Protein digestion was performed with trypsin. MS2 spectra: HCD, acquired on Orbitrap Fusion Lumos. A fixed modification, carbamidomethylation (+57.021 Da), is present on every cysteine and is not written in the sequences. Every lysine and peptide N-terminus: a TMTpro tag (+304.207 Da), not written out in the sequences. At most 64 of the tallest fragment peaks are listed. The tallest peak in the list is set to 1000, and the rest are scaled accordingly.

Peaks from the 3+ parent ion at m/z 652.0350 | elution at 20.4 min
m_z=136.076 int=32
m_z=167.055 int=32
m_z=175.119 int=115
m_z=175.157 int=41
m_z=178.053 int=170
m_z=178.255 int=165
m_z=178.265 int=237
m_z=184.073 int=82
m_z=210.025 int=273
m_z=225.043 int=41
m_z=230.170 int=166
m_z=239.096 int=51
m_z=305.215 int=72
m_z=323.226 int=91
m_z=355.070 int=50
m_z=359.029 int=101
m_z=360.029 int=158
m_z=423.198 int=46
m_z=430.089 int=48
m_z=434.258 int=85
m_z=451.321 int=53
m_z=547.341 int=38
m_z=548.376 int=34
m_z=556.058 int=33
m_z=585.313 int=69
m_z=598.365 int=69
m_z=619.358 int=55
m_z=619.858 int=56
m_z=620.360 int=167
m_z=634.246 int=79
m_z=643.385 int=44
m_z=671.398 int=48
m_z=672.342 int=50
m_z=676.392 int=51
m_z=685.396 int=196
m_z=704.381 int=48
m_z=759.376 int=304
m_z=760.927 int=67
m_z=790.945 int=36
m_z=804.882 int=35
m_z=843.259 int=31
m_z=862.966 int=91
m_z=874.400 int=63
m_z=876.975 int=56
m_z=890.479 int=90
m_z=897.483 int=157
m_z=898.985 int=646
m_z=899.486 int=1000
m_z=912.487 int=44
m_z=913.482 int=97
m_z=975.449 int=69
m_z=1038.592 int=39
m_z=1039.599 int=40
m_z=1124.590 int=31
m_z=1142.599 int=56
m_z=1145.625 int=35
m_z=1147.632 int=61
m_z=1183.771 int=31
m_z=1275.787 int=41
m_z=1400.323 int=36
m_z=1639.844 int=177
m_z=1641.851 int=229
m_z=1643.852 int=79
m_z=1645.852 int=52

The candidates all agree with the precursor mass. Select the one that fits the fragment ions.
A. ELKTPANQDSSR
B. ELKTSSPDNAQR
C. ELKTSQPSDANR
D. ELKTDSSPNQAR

Which one? D, ELKTDSSPNQAR. Matched b and y fragment ions: 8 for A, 9 for B, 8 for C and 13 for D.

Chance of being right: 99%
Assigned peaks:
| m/z | ion |
|---|---|
| 175.119 | y1 |
| 305.215 | tag ion |
| 434.258 | b1 |
| 547.341 | b2 |
| 585.313 | y5 |
| 598.365 | b5(2+) |
| 672.342 | y6 |
| 676.392 | b7-H2O(2+) |
| 685.396 | b7(2+) |
| 704.381 | y10(2+) |
| 759.376 | y7 |
| 760.927 | y11(2+) |
| 790.945 | b9(2+) |
| 874.400 | y8 |
| 975.449 | y9 |